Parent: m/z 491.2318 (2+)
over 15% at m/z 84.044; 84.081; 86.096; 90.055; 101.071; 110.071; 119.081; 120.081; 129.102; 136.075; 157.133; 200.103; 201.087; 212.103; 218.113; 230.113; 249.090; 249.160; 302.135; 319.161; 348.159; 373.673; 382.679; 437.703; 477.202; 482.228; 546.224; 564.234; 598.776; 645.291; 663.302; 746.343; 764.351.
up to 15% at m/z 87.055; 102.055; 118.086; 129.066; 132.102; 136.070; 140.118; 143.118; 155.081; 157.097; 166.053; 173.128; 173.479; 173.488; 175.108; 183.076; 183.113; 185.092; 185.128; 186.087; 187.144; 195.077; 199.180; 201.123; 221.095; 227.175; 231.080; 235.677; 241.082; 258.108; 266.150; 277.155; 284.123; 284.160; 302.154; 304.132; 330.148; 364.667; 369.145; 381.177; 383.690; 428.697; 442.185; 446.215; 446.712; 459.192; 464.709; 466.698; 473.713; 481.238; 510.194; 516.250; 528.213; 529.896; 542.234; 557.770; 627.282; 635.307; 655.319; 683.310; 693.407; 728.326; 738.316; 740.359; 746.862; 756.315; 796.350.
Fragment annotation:
90.06 y1
218.11 y2
319.16 y3
249.09 b2
348.16 b3
477.20 b4
564.23 b5
663.30 b6
764.35 b7
200.10 y2-H2O
201.09 y2-NH3
302.14 y3-NH3
185.09 b2-CH4SO
231.08 b2-H2O
284.16 b3-CH4SO
330.15 b3-H2O
459.19 b4-H2O
546.22 b5-H2O
645.29 b6-H2O
746.34 b7-H2O
221.10 a2
635.31 a6
482.23 precursor-H2O^2
84.04 imm(E-H2O)
101.07 imm(Q)
102.06 imm(E)
Call: M(+15.99)TVESVTQA
Assignment confidence: firm, 99%
Modified residues: oxidation on M1
Elemental formula: C39H68N10O17S
Monoisotopic mass: 980.4485 Da
Residues whose order the peaks leave open: M1-T2

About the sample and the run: Sample species: Homo sapiens. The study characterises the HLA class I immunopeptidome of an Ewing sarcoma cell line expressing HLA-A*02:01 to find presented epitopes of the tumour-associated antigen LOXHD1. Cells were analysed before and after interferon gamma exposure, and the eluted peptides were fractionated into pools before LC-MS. Recorded for this sample: run type: fraction series; strain: SK-N-MC expressing HLA-A*02:01; material: cells; health: Ewing sarcoma; treatment: interferon gamma; dose: 100 IU/mL; time: 24 h; extract: HLA class I peptides (bb7.2 immunoprecipitation); fraction: 3. No enzymatic digestion preceded the measurement of these peptides. The mass spectrometer used was Orbitrap Fusion, with HCD as the fragmentation method.